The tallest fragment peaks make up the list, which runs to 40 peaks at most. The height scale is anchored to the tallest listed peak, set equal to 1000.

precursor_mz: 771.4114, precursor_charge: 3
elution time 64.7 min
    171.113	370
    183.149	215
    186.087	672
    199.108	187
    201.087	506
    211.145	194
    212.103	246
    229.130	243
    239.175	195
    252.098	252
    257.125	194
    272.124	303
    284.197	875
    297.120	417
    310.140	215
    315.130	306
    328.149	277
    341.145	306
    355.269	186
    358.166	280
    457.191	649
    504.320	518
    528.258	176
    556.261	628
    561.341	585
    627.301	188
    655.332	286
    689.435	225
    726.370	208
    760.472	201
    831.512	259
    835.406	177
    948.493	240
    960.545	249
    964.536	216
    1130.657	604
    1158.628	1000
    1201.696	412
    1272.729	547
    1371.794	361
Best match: GGAEAPTEEVVAAGLEAAK(+57.02)PFIK
Conf.: toss-up, 60%
Next best: GGAEAPTEEVVAAGLEAAKPFIK(+57.02) (long shot, 10%)
The fragments leave the site open.
Neutral mass: 2311.212 Da
Fragment matches (first sequence): 186.09 (b3); 457.19 (internal PTEE); 556.26 (internal PTEEV); 1130.66 (y10); 1272.73 (y12); 504.32 (y4); 297.12 (b4-18); 1201.70 (y11); 1371.79 (y13); 315.13 (b4); 272.12 (internal AEA); 655.33 (internal PTEEVV); 328.15 (internal PTE); 831.51 (y7); 960.55 (y8); 689.44 (y5); 310.14 (internal PTE-18); 760.47 (y6)

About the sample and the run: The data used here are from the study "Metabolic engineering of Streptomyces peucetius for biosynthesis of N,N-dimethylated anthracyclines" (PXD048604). Source species: Streptomyces peucetius subsp. caesius. Digestion enzyme: trypsin. Measured on Q Exactive HF (HCD).